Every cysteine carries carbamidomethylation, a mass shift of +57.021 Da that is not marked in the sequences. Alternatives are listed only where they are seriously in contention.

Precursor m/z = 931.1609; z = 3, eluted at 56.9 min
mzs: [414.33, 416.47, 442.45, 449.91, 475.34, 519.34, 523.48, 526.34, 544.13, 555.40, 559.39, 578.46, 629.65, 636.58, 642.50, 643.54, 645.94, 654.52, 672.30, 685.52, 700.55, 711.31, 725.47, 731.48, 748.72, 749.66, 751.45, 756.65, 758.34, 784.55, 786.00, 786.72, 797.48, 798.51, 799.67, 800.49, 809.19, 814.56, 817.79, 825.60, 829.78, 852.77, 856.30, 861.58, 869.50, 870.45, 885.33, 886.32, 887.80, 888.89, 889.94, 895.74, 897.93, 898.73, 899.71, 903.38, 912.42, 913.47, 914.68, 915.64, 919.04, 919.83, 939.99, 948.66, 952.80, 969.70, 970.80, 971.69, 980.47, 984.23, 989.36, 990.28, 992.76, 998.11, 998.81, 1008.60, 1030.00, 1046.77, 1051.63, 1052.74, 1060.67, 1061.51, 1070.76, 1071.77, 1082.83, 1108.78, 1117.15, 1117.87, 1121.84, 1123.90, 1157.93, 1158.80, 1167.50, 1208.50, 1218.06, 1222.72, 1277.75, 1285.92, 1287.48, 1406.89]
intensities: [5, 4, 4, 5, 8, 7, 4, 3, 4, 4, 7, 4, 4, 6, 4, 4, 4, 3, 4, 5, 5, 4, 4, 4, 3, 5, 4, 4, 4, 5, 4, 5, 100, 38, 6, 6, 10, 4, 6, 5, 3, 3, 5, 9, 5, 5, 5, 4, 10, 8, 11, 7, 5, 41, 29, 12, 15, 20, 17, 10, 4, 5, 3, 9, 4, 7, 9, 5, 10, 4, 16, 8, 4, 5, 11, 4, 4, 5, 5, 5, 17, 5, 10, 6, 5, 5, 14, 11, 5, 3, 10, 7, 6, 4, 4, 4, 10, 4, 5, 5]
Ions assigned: 559.39 [b6+], 629.65 [y6+], 700.55 [y7+], 797.48 [y8+], 798.51 [y8+ iso1], 809.19 [b16-H2O++], 861.58 [b17++], 887.80 [b9+], 898.73 [y9+], 899.71 [y9+ iso1], 903.38 [b18-H2O++], 912.42 [b18++], 969.70 [y10+], 989.36 [b20-H2O++], 1060.67 [y21++], 1070.76 [y11+], 1071.77 [y11+ iso1], 1117.15 [y22++], 1157.93 [y12+], 1158.80 [y12+ iso1], 1277.75 [b13+], 1285.92 [y13+]
Sequence: VTGTTVISQGHPVQTQSTATPAGLAVNR, probability 99%
Modifications: none
Formula: C118H199N37O41
Theoretical neutral mass: 2790.4624 Da
Matched intensity: 47%
Bond coverage: 12 of 27
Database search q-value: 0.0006
Observed mass: 2790.461 Da

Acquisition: The specimen is from Myxococcus xanthus DK 1622. The sample: strain: DK1622; material: colony cells from interaction zone; medium: CTT agar (1.5%); pairing: wild type with wild type (non-boundary); genotype: wild type. Cleaved with trypsin. The mass spectrometer used was LTQ Orbitrap Velos, with CID as the fragmentation method. Fragment m/z values are accurate only to about 0.5.